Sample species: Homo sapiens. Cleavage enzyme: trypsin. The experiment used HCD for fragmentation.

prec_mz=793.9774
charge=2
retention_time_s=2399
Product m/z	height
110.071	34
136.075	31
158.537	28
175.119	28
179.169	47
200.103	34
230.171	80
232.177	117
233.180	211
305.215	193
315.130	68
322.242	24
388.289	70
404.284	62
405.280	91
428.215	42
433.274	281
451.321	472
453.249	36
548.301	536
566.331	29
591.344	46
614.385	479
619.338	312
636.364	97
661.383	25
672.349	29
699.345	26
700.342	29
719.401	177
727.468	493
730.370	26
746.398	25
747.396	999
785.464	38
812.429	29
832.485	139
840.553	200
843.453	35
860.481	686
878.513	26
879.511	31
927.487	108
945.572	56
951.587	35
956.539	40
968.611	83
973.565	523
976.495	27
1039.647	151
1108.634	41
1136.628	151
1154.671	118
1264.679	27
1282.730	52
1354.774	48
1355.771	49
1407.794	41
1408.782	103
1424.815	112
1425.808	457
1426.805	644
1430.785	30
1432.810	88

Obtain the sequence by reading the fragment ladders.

The precursor appears at m/z 793.9774 with charge 2+; its neutral mass is 1585.940 Da.

Starting from water plus a proton (19.018), the y series reads from the C-terminus:
y1 451.321: +432.303 = K(+304.21)
y2 614.385: +163.064 = Y
y3 727.468: +113.083 = L/I
y4 840.553: +113.085 = L/I
y5 968.611: +128.058 = Q
y6 1039.647: +71.036 = A
y7 1154.671: +115.024 = D
Between the last y ion and the whole peptide (MH+): 432.28 = Q with the terminal +304.21

From the N-terminus, the b series, with one proton (1.007) as its origin:
b1 433.274: +432.267 = Q with the terminal +304.21
b2 548.301: +115.027 = D
b3 619.338: +71.037 = A
b4 747.396: +128.058 = Q
b5 860.481: +113.085 = L/I
b6 973.565: +113.084 = L/I
b7 1136.628: +163.063 = Y
Step from the last b ion to MH+ less water: 432.31 = K(+304.21)

Match: [TMTpro]-QDAQILYK[TMTpro], calculated mass 1585.932 Da. Caveat: nothing in these steps tells L from I.

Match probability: 99%
Assignments:
451.321	y1
614.385	y2
727.468	y3
840.553	y4
968.611	y5
1039.647	y6
1154.671	y7
433.274	b1
548.301	b2
619.338	b3
747.396	b4
860.481	b5
973.565	b6
1136.628	b7
951.587	y5-NH3
730.370	b4-NH3
843.453	b5-NH3
956.539	b6-NH3
405.280	a1
591.344	a3
719.401	a4
832.485	a5
945.572	a6
1108.634	a7
785.464	p-NH3²⁺
200.103	int AQ
315.130	int DAQ
428.215	int DAQI
136.075	imm. Y
305.215	intact tag